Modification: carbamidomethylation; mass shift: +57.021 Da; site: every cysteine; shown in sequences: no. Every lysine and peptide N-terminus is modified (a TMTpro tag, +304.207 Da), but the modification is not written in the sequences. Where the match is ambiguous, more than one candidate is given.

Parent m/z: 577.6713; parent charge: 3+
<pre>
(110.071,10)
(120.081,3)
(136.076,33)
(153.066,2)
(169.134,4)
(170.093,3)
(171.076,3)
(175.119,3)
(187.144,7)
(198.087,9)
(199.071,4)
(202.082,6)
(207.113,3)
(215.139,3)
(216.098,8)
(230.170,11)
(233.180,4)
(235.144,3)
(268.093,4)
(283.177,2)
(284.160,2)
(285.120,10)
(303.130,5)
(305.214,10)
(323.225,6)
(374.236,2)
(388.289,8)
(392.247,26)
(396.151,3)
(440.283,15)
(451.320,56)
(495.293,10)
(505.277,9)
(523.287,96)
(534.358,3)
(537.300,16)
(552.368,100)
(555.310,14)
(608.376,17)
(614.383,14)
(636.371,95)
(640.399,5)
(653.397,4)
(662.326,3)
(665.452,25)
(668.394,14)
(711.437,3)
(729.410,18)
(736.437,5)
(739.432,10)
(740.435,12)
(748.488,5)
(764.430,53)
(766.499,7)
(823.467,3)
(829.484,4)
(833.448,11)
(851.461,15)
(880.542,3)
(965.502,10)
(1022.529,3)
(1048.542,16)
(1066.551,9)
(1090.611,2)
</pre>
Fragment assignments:
| m/z | ion |
|---|---|
| 451.320 | y1 |
| 552.368 | y2 |
| 665.452 | y3 |
| 766.499 | y4 |
| 880.542 | y5 |
| 392.247 | b1 |
| 523.287 | b2 |
| 636.371 | b3 |
| 764.430 | b4 |
| 851.461 | b5 |
| 965.502 | b6 |
| 1066.551 | b7 |
| 534.358 | y2-H2O |
| 748.488 | y4-H2O |
| 505.277 | b2-H2O |
| 833.448 | b5-H2O |
| 1048.542 | b7-H2O |
| 495.293 | a2 |
| 608.376 | a3 |
| 736.437 | a4 |
| 823.467 | a5 |
| 187.144 | int. TL-CO |
| 198.087 | int. QS-H2O |
| 202.082 | int. SN |
| 215.139 | int. TL |
| 216.098 | int. QS |
| 285.120 | int. SNT-H2O |
| 303.130 | int. SNT |
| 305.214 | intact tag |
Peptide matches: {"SMIQSNTLTK": 0.99}
PTMs: only the fixed ones | Precursor mass error: +1.6 ppm | Intensity explained: 72% | Bonds covered: 9 of 9 | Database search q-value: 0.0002 | Protein match: Serine/threonine-protein kinase MRCK beta (Cdc42bpb, Q7TT49) | Location: 417-426 | Species: Rattus norvegicus | Order not fixed by the main ion series: none

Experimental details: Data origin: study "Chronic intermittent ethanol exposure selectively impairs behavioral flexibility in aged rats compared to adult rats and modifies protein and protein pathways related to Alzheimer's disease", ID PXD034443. Taxon: Rattus norvegicus. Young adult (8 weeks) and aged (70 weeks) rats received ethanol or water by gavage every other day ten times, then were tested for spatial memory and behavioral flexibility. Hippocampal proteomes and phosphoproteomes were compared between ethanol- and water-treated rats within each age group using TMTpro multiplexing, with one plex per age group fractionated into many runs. The sample: material: hippocampus; time: young adult (8 weeks old at start); tmt mix: ethanol gavage and water gavage rats; fraction: 12. Digestion enzyme: trypsin. MS instrument: Q Exactive HF.